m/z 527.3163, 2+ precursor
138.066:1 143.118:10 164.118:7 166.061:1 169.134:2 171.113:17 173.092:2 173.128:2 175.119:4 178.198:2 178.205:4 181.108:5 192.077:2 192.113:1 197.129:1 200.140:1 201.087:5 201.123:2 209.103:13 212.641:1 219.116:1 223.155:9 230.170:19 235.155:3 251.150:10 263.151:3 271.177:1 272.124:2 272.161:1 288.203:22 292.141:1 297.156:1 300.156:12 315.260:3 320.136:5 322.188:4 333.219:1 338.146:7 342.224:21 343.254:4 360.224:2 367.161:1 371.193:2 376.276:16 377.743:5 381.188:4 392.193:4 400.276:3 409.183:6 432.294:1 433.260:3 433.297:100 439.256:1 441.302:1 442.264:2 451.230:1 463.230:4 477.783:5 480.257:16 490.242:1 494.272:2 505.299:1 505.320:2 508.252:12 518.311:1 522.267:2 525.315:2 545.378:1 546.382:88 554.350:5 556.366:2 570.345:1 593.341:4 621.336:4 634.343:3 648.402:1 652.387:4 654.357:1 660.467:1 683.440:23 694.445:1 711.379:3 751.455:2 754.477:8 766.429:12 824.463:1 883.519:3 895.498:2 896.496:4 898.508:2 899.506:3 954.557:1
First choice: [TMT6plex]-LGPGPDLR
Certainty: good
Competing matches: none found
Mods: a TMT 6/10/11-plex tag on the N-terminus; Formula: C44[13C]4H81N12[15N]O13; Calculated monoisotopic mass: 1052.6181 Da; Matched intensity: 13%; Bond coverage: 5 of 7; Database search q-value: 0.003; Precursor neutral mass: 1052.618 Da; Order not fixed by the main ion series: P3-G4, P5-D6
Fragment matches: y1 = 175.119; whole tag = 230.170; y2-NH3 = 271.177; y2 = 288.203; a1 = 315.260; b1 = 343.254; b2 = 400.276; parent-H2O++ = 518.311; b4 = 554.350; y6 = 654.357; y7 = 711.379; b6 = 766.429

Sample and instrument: Source organism: Mus musculus. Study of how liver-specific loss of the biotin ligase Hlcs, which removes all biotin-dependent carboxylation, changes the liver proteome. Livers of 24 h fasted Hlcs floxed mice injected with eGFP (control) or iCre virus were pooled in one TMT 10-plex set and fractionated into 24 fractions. Recorded for this sample: run type: fraction series; material: liver; genotype: Hlcs floxed; time: 24 h fasted; tmt mix: eGFP-injected control and iCre-injected Hlcs liver knockout; fraction: 13. The protein sample was treated with trypsin for digestion. Fragmentation: HCD; instrument: Orbitrap Fusion Lumos.